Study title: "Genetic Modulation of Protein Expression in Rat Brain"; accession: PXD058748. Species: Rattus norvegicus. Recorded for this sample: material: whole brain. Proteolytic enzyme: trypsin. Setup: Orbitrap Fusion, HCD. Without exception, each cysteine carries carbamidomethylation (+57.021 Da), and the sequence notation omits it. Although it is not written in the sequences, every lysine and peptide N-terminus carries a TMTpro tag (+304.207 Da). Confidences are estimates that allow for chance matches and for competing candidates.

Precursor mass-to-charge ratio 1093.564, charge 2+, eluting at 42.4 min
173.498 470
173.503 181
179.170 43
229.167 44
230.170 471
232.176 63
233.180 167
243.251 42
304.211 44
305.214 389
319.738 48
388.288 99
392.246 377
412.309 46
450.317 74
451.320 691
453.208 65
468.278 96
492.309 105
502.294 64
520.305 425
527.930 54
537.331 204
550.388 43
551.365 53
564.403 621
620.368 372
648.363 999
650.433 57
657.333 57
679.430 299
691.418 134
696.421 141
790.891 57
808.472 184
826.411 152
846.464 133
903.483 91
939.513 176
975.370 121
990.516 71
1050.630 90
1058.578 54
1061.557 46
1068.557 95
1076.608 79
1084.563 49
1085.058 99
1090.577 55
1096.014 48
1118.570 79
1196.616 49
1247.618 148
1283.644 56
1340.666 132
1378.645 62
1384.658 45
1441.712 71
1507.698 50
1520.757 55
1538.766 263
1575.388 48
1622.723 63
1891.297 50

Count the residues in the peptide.
Residue count: 14.

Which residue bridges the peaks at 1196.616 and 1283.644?
The residue mass of serine (S) is 87.032, which matches the gap of 87.028.

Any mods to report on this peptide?
No modification to report.

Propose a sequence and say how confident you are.
SQQPTGSQEMEDLK (0.99)

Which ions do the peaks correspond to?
{"305.214": "whole tag", "392.246": "b1", "451.320": "y1", "492.309": "a2", "502.294": "b2-H2O", "520.305": "b2", "564.403": "y2", "620.368": "a3", "648.363": "b3", "679.430": "y3", "808.472": "y4", "846.464": "b5", "903.483": "b6", "939.513": "y5", "990.516": "b7", "1068.557": "y6", "1084.563": "p-H2O++", "1085.058": "p-NH3++", "1090.577": "a8", "1118.570": "b8", "1196.616": "y7", "1247.618": "b9", "1283.644": "y8", "1340.666": "y9", "1378.645": "b10", "1441.712": "y10", "1507.698": "b11", "1520.757": "y11-H2O", "1538.766": "y11", "1622.723": "b12"}

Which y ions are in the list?
y1, y2, y3, y4, y5, y6, y7, y8, y9, y10 and y11.

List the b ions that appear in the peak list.
b1, b2, b3, b5, b6, b7, b8, b9, b10, b11 and b12.